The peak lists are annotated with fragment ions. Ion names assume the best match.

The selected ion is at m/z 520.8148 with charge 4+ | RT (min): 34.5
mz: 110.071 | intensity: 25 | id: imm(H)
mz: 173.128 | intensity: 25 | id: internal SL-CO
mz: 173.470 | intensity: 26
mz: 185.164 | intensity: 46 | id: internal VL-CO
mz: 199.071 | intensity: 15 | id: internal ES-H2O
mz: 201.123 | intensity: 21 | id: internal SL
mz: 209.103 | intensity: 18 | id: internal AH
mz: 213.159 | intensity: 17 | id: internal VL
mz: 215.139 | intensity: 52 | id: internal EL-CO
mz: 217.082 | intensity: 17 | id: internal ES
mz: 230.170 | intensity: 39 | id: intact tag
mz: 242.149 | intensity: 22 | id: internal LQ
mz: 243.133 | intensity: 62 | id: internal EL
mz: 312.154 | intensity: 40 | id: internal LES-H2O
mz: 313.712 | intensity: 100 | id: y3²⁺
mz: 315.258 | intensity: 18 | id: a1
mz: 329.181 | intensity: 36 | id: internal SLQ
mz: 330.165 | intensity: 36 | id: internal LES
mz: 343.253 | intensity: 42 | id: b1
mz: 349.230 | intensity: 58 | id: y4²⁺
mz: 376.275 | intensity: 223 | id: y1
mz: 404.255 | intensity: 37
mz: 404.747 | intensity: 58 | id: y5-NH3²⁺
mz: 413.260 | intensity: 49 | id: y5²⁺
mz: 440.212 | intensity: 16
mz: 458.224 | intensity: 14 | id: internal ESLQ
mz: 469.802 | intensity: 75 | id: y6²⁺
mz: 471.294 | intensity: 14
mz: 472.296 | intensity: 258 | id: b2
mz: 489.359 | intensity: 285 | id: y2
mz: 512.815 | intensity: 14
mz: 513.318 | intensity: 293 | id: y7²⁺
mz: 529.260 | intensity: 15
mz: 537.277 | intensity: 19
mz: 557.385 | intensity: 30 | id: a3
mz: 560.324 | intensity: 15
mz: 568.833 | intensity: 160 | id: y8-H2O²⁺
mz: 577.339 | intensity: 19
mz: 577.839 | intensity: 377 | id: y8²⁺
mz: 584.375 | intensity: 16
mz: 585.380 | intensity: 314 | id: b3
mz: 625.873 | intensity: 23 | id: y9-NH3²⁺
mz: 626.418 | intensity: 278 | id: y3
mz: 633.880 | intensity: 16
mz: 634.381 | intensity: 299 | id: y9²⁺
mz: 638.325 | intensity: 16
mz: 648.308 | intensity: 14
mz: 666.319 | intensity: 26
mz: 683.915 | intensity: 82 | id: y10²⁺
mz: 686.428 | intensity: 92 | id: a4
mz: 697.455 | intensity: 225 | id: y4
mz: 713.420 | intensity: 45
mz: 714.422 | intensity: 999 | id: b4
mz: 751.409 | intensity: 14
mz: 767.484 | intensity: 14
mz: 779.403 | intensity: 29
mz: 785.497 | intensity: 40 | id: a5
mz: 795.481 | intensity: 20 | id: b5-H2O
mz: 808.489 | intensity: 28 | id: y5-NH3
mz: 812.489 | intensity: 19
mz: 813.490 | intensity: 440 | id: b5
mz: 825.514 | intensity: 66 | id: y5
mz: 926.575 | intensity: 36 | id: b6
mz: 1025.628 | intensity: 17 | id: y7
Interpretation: [+229.1629]-IELEVLESLQAHLK[+229.1629]
ID confidence: confident
Molecular formula: C89[13C]8H164N20[15N]2O27 | Calculated monoisotopic mass: 2079.2345 Da | Error: -2.1 ppm | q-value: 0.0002 | Organism: Chaetomium thermophilum | Measured neutral mass: 2079.230 Da | Order taken from the database: none

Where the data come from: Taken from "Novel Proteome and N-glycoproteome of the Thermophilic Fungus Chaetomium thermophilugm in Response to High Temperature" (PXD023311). organism=Thermochaetoides thermophila. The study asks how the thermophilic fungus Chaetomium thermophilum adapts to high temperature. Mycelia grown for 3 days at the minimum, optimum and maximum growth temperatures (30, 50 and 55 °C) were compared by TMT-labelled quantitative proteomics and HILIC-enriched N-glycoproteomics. Sample details: strain: CGMCC 3.17990; material: mycelium; medium: CCM medium; time: 3 days growth; temperature: 30, 50 and 55 °C mixed in one TMT set; fraction: 9. The enzyme used for digestion was trypsin. Instrument: Q Exactive Plus (fragmentation by HCD).